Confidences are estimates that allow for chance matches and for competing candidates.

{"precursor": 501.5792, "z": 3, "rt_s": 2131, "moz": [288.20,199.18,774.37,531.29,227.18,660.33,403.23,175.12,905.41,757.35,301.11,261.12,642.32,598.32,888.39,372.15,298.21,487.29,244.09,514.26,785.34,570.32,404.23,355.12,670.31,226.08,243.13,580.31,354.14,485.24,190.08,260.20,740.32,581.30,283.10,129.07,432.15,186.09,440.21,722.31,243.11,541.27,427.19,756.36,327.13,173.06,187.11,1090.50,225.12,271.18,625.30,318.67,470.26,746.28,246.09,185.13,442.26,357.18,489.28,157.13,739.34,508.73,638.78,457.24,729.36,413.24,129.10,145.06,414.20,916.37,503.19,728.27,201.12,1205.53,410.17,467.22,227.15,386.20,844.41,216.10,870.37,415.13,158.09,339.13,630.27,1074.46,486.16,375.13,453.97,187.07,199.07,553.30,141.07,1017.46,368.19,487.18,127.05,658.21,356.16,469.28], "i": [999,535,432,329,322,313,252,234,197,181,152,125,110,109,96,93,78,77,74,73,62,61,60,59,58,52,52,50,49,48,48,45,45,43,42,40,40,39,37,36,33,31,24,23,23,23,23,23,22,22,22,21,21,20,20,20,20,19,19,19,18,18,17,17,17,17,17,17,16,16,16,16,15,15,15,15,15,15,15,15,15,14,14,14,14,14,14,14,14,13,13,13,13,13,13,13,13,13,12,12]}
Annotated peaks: 175.12 [y1 +R], 288.20 [y2 +I], 403.23 [y3 +D], 531.29 [y4 +Q], 660.33 [y5 +E], 774.37 [y6 +N], 905.41 [y7 +M], 1090.50 [y9 +GQ], 638.78 [y11²⁺ +AN(deam)], 227.18 [b2 +IL], 298.21 [b3 +A], 413.24 [b4 +N(deam)], 470.26 [b5 +G], 598.32 [b6 +Q], 729.36 [b7 +M], 158.09 [y1-NH3], 271.18 [y2-NH3], 386.20 [y3-NH3], 514.26 [y4-NH3], 642.32 [y5-H2O], 756.36 [y6-H2O], 757.35 [y6-NH3], 888.39 [y7-NH3], 508.73 [y8-NH3²⁺], 630.27 [y11-NH3²⁺], 580.31 [b6-H2O], 581.30 [b6-NH3], 199.18 [a2], 442.26 [a5], 570.32 [a6], 145.06 [int N(deam)G-CO], 157.13 [int LA-CO], 173.06 [int N(deam)G], 185.13 [int LA], 186.09 [int GQ], 187.07 [int AN(deam)], 216.10 [int NE-CO], 226.08 [int NE-H2O], 244.09 [int NE], 246.09 [int MN], 301.11 [int N(deam)GQ], 354.14 [int NEQ-H2O], 357.18 [int QDI], 372.15 [int NEQ], 375.13 [int MNE], 432.15 [int N(deam)GQM], 487.18 [int NEQD], 503.19 [int QMNE]
Plausible peptides: {"ILAN(deam)GQMNEQDIR": "confident"}
Mods: deamidation on N4
Chemical formula: C61H103N19O23S
Explained intensity: 78%
Bonds covered: 11 of 12
Protein's organism: Homo sapiens
Observed mass: 1501.716 Da
Order taken from the database: none

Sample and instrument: Species of origin: Homo sapiens. Proteolysis: trypsin. Peptides were fragmented with HCD.